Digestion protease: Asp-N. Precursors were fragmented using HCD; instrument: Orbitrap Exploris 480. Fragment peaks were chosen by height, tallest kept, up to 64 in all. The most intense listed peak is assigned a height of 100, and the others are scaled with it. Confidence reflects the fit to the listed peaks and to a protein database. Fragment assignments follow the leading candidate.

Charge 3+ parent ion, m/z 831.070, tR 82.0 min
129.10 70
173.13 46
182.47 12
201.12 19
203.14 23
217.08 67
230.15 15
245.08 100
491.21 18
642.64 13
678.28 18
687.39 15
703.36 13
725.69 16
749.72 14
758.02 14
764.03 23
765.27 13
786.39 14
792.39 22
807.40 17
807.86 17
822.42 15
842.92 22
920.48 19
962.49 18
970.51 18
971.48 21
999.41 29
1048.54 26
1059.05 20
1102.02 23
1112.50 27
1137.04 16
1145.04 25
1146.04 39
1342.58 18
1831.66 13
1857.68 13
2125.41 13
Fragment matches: b2 = 245.08 | a2 = 217.08 | SI-CO internal = 173.13 | b9 = 999.41 | b10 = 1112.50 | b20++ = 1145.04 | y2 = 203.14 | b15++ = 842.92 | b17++ = 971.48 | SI internal = 201.12 | y8 = 920.48 | b17-H2O++ = 962.49 | b9-H2O++ = 491.21 | b6 = 678.28 | b12 = 1342.58 | y7 = 807.40 | TK internal = 230.15 | y20+++ = 749.72
Call: DEMSSKYSALETTKIKEMESIA
Conf.: probable
Elemental formula: C105H175N25O40S2 | Calculated monoisotopic mass: 2490.1870 Da | Share of listed intensity explained: 54% | Backbone bonds with an ion: 9 of 21 | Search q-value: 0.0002 | Order not shown by the fragments: D1-E2, M3-K6, Y7-A9, E11-T12, T13-K14, K16-E17, M18-S20, I21-A22